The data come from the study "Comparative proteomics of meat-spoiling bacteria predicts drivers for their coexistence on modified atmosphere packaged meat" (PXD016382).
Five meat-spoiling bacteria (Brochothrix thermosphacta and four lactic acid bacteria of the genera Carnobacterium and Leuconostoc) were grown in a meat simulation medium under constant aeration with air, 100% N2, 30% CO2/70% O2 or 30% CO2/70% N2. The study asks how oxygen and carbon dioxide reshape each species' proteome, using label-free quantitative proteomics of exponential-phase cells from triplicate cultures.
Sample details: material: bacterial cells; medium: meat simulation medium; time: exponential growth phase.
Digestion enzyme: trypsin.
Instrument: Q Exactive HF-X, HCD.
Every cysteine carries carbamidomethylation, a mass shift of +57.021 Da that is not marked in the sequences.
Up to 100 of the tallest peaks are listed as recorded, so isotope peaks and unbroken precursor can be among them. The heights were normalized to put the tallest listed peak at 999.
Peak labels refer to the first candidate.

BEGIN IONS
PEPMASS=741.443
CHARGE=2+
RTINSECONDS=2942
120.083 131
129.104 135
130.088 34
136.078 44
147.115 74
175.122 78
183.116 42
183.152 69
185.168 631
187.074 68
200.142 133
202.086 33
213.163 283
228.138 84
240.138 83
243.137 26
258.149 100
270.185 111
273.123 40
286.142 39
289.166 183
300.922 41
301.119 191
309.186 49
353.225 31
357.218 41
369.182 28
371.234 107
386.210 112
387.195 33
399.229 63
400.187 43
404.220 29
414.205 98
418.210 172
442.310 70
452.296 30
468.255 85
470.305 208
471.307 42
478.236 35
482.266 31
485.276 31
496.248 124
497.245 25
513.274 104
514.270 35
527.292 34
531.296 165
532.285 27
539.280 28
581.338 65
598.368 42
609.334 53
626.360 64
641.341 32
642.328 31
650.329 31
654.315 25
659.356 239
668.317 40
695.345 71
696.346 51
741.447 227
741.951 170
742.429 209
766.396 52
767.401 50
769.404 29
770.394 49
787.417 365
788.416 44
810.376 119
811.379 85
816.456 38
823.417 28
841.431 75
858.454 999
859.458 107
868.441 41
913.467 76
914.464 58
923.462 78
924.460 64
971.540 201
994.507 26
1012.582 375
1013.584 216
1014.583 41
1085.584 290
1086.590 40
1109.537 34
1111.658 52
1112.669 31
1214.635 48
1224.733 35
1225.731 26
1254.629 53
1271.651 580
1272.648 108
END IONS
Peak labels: y1 at 147.115 | y8 at 816.456 | y10 at 1012.582 | y11 at 1111.658 | y12 at 1224.733 | b2 at 258.149 | b3 at 371.234 | b4 at 470.305 | y1-H2O at 129.104 | y1-NH3 at 130.088 | b2-H2O at 240.138 | b3-H2O at 353.225 | b4-H2O at 452.296 | a4 at 442.310 | precursor²⁺ at 741.447 | b4 isotope at 471.307 | precursor²⁺ isotope at 741.951 | y10 isotope at 1013.584 | y10 2nd isotope at 1014.583 | y11 isotope at 1112.669 | y12 isotope at 1225.731
Plausible peptides:
1. KEIVPVGEVGDLVK [90%]
PTMs: none; Chemical formula: C67H116N16O21; Calculated monoisotopic mass: 1480.8501 Da; Matched intensity: 20%; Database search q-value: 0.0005; Species: Brochothrix thermosphacta; Order not fixed by the main ion series: K1-E2, P5-V6, G7-V13
Another precursor seems to contribute: LVGENIAQQLENR (2+, m/z 742.41): y1 at 175.122 | b2 at 213.163 | b3 at 270.185 | y2 at 289.166 | b4 at 399.229 | y3 at 418.210 | b5 at 513.274 | y4 at 531.296 | b6 at 626.360 | y5 at 659.356 | y6 at 787.417 | y7 at 858.454 | y8 at 971.540 | y9 at 1085.584 | y10 at 1214.635 | y11 at 1271.651